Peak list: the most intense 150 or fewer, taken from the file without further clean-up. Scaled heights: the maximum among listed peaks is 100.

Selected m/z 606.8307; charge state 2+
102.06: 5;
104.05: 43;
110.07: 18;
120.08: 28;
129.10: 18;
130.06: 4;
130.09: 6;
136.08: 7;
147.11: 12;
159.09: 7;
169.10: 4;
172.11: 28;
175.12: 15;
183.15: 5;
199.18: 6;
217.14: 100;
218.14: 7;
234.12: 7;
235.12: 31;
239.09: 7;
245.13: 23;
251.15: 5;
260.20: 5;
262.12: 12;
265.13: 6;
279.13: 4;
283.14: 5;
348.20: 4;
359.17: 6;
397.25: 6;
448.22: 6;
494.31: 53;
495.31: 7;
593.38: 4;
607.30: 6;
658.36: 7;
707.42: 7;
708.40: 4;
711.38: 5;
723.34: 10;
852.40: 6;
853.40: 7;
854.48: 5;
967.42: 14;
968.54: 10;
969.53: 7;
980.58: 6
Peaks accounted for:
immonium M: 104.05
immonium H: 110.07
immonium F: 120.08
y1-H2O: 129.10
y1-NH3: 130.09
y1: 147.11
a2: 217.14
a2 iso1: 218.14
internal NF-CO: 234.12
internal PH: 235.12
b2: 245.13
internal HI: 251.15
y2: 260.20
internal NF: 262.12
internal PHI: 348.20
b3: 359.17
y3: 397.25
y4: 494.31
y4 iso1: 495.31
y5: 593.38
y6: 707.42
y7: 854.48
Sequence: MLNFNVPHIK (0.99)
Formula: C56H89N15O13S
Calculated mass: 1211.6485 Da
Mass error: -1.4 ppm
Explained intensity: 68%
Bond coverage: 8 of 9
Neutral mass: 1211.647 Da

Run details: The specimen is from Homo sapiens. Recorded for this sample: strain: HepG2; material: cells; genotype: FLAG-tagged Fam20C overexpression; extract: anti-FLAG immunoprecipitation, in-gel digest. The enzyme used for digestion was trypsin. Mass spectrometer: Q Exactive. Fragmentation method: HCD.